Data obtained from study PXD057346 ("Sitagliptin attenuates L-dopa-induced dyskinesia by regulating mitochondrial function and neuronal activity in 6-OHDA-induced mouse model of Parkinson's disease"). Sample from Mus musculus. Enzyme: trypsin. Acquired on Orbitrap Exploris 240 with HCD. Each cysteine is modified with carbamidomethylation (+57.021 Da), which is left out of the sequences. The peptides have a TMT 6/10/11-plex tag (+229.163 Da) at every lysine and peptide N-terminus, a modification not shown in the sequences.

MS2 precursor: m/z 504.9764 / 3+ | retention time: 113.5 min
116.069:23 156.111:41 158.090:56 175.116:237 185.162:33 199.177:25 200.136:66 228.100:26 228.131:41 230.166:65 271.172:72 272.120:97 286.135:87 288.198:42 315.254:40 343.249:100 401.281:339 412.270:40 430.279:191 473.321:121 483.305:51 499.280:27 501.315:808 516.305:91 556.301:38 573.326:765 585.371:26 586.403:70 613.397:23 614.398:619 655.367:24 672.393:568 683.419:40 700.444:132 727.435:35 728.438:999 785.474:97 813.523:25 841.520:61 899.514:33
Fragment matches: y1 +R 175.116, y2 +L 288.198, y3 +L 401.281, y4 +D 516.305, y5 +G 573.326, y6 +V 672.393, y7 +I 785.474, y8 +N 899.514, b1 +I 343.249, b2 +S 430.279, b3 +A 501.315, b4 +L 614.398, b5 +N 728.438, b6 +I 841.520, y1-NH3 158.090, y2-NH3 271.172, y4-NH3 499.280, y5-NH3 556.301, y6-NH3 655.367, b2-H2O 412.270, b3-H2O 483.305, a1 315.254, a3 473.321, a4 586.403, a5 700.444, a6 813.523, internal LN-CO 200.136, internal LN 228.131, internal VGD 272.120, internal GDL 286.135, whole tag 230.166
Matches:
- ISALNIVGDLLR (prob. 99%)
PTMs: only the fixed ones | Precursor mass error: -10.9 ppm | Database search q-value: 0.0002 | Residues whose order the peaks leave open: none